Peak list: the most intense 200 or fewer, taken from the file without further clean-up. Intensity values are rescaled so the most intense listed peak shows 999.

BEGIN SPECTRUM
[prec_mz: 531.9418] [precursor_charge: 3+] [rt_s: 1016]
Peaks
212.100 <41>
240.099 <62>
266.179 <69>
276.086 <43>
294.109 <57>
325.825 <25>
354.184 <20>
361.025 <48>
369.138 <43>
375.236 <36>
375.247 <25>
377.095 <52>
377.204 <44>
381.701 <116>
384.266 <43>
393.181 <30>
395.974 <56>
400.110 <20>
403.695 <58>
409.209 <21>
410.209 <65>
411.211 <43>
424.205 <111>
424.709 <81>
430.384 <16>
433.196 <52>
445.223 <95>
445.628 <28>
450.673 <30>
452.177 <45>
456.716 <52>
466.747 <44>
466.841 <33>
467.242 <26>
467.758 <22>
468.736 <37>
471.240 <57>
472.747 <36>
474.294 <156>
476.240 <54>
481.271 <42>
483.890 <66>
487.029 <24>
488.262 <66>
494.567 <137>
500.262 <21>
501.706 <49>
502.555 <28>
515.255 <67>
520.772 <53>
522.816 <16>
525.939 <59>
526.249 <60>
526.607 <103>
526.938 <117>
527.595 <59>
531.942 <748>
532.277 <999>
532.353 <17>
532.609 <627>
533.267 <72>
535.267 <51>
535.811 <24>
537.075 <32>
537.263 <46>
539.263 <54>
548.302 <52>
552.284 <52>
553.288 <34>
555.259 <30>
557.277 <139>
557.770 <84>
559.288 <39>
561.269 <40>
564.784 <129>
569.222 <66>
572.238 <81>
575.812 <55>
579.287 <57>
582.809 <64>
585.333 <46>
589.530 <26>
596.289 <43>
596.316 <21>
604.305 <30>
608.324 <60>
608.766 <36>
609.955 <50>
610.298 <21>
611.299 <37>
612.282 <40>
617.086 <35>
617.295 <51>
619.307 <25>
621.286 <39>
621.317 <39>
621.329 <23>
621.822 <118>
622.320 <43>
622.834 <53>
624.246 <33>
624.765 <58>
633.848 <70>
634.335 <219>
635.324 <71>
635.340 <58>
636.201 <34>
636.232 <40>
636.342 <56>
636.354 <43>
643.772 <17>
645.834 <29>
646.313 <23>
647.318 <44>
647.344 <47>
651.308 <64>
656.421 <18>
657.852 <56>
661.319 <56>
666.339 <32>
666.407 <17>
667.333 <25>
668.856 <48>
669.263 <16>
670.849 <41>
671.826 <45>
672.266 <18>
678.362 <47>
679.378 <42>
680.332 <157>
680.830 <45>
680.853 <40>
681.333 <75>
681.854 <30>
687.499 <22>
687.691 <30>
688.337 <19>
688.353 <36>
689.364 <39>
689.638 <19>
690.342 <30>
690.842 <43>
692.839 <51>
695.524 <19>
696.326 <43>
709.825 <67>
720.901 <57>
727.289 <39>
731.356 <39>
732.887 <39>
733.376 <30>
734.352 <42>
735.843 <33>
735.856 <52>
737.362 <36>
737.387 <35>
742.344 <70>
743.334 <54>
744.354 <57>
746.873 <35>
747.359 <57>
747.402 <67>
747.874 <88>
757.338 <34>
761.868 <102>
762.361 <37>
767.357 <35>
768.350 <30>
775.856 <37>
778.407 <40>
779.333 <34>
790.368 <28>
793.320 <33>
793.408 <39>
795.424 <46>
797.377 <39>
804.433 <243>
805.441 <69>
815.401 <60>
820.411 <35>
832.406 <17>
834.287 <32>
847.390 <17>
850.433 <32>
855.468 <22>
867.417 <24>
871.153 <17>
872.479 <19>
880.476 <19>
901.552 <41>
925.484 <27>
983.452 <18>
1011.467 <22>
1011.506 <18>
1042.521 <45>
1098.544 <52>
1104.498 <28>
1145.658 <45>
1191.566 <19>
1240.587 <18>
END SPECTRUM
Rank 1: (pyro)-QQIKDGHGIC(cam)VISR
Conf.: confident, 98%
Runners-up: none
Theoretical neutral mass: 1592.8093 Da; Precursor mass error: -3.6 ppm; Share of listed intensity explained: 36%; Backbone bonds with an ion: 9 of 13; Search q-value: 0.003; Taxon: Homo sapiens; Order not shown by the fragments: Q1-Q2, G6-H7, I12-R14
Peak assignments: 212.100 is a2, 240.099 is b2, 375.236 is y3, 424.205 is b8^2, 424.709 is b8^2 isotope, 474.294 is y4, 481.271 is b4, 525.939 is precursor-H2O^3, 531.942 is precursor^3, 532.277 is precursor^3 isotope, 532.609 is precursor^3 2nd isotope, 557.277 is y10^2, 579.287 is b5-NH3, 596.289 is b5, 610.298 is b11^2, 617.295 is y5-NH3, 621.317 is y11^2, 634.335 is y5, 635.324 is b6-H2O, 635.340 is y5 isotope, 668.856 is y12-H2O^2, 732.887 is y13-H2O^2, 733.376 is y13-NH3^2, 747.402 is y6, 790.368 is b7, 804.433 is y7, 805.441 is y7 isotope, 847.390 is b8

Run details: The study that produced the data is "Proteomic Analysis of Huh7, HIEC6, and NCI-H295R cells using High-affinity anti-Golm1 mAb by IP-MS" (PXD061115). Taxonomy: Homo sapiens. Sample details: strain: HIEC-6; treatment: control IgG pull-down; extract: immunoprecipitation. Protease used: trypsin. Analysis was carried out on Bruker Daltonics timsTOF series.